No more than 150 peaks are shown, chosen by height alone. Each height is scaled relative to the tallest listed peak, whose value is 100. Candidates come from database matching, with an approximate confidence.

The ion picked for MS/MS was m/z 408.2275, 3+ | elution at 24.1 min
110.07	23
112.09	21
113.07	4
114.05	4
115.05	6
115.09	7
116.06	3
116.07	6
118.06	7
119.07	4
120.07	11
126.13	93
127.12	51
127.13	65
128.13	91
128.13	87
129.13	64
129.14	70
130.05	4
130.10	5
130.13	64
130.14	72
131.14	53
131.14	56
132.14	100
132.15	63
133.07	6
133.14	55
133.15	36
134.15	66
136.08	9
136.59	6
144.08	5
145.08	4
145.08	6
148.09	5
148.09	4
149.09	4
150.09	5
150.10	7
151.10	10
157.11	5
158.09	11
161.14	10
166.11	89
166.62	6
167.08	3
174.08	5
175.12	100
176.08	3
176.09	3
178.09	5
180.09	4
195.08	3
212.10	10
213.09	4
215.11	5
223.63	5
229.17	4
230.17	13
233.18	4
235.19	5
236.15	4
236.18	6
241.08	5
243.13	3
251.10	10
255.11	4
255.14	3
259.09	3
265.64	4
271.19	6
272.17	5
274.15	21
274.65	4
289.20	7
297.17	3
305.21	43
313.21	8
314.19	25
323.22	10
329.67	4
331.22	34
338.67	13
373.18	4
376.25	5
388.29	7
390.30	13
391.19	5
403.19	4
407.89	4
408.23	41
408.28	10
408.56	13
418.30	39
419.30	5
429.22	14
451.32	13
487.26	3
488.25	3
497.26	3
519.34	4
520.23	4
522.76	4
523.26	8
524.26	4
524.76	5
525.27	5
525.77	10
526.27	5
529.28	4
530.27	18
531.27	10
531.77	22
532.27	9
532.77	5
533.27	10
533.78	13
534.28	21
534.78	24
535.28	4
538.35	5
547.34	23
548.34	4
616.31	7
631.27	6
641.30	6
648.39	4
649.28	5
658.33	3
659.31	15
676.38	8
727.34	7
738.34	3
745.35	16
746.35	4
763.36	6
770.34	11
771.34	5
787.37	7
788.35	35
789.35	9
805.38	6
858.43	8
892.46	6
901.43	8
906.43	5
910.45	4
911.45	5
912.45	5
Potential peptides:
* [TMTpro]-LEETDRR (prob. 99%)
Modified residues: a TMTpro tag on the N-terminus | Formula: C44[13C]7H88N14[15N]2O18 | Calculated mass: 1221.6638 Da | Mass error: -2.6 ppm | Explained intensity: 74% | Bonds covered: 6 of 6 | From protein: Glutamine--tRNA ligase (QARS1, P47897) | Residues the ladder does not order: none
Fragment matches: 132.14 tag reporter, 175.12 y1, 126.13 tag reporter, 128.13 tag reporter, 166.11 y2++, 128.13 tag reporter, 130.14 tag reporter, 129.14 tag reporter, 134.15 tag reporter, 127.13 tag reporter, 130.13 tag reporter, 129.13 tag reporter, 132.15 tag reporter, 131.14 tag reporter, 133.14 tag reporter, 131.14 tag reporter, 127.12 tag reporter, 305.21 cleaved tag, 408.23 prec+++, 418.30 b1, 133.15 tag reporter, 788.35 y6-NH3, 331.22 y2, 314.19 y2-NH3, 547.34 b2, 274.15 y4++, 112.09 immonium R-NH3, 530.27 y4-NH3, 659.31 y5-NH3, 429.22 y3-NH3, 338.67 y5++, 390.30 a1, 408.56 prec+++ isotope, 158.09 y1-NH3, 531.27 y4-NH3 isotope, 789.35 y6-NH3 isotope, 676.38 b3, 313.21 y2-H2O, 787.37 y6-H2O, 805.38 y6, 892.46 b5, 166.62 y2++ isotope, 157.11 y1-H2O, 241.08 int(EE-H2O), 215.11 y3-NH3++, 419.30 b1 isotope, 223.63 y3++, 329.67 y5-H2O++, 403.19 y6++, 373.18 int(TDR), 648.39 a3, 548.34 b2 isotope, 274.65 y4++ isotope, 519.34 a2, 529.28 y4-H2O, 265.64 y4-NH3++, 658.33 y5-H2O, 259.09 int(EE)

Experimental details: Biological source: Homo sapiens. For digestion, trypsin was used. MS instrument: Orbitrap Exploris 480 | fragmentation: HCD.